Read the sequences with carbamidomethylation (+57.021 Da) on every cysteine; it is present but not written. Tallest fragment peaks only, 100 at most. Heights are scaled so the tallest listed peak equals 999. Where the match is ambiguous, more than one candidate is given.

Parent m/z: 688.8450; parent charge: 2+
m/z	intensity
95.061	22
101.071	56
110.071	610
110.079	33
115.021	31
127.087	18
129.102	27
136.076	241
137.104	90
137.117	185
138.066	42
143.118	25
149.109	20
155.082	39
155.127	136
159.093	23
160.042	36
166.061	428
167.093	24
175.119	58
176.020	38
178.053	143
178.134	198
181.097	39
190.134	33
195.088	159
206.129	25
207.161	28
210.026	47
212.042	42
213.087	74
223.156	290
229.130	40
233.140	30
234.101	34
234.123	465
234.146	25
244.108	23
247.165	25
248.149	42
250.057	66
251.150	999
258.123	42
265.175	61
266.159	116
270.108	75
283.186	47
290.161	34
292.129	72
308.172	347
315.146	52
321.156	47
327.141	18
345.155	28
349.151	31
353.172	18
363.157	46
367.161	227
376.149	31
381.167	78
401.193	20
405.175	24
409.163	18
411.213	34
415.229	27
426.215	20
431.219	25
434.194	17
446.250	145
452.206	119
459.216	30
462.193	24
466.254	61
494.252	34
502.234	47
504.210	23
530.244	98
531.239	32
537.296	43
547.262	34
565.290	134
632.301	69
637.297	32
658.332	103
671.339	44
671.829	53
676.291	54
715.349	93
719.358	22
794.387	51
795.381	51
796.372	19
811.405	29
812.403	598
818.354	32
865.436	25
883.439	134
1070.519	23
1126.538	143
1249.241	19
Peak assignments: y1 +K(+8.01) (155.127), y2 +Q (283.186), y3 +Y (446.250), y5 +PD (658.332), y6 +G (715.349), y7 +P (812.403), y8 +A (883.439), y10 +GW (1126.538), y11^2 +H (632.301), b2 +LH (251.150), b3 +G (308.172), b4 +W (494.252), b5 +A (565.290), b7 +PG (719.358), y1-18 (137.117), y2-18 (265.175), y2-17 (266.159), y7-18 (794.387), y7-17 (795.381), y8-18 (865.436), b2-18 (233.140), b3-18 (290.161), a2 (223.156), a4 (466.254), a5 (537.296), internal PG-28 (127.087), internal PG (155.082), internal HG-28 (167.093), internal HG (195.088), internal PD (213.087), internal GW (244.108), internal WA (258.123), internal GPD (270.108), internal YQ (292.129), internal GWA (315.146), internal PGPD (367.161), internal PDY (376.149), internal HGW (381.167), internal HGWA (452.206), internal PDYQ (504.210), imm. Q (101.071), imm. H (110.071), imm. Y (136.076), imm. W (159.093)
Match: LHGWAPGPDYQK(+8.01) [confident]
Calculated monoisotopic mass: 1375.6764 Da | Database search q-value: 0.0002 | Source protein: Protein PRRC2B (PRRC2B, Q5JSZ5) | Position in protein: 458-469 | Measured neutral mass: 1375.675 Da | Order not shown by the fragments: P8-D9

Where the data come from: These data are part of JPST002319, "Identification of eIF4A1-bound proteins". The specimen is from Homo sapiens. SILAC labelling (light naive, heavy SBP-eIF4A1); streptavidin pulldown from lysates; pulldowns pooled; LC-MS/MS on Q Exactive. Conditions of this sample: strain: HEK293; material: cells; extract: streptavidin pulldown; silac mix: light naive cells vs heavy SBP-tagged eIF4A1-expressing cells. Digestion: trypsin. Acquisition was done on Q Exactive.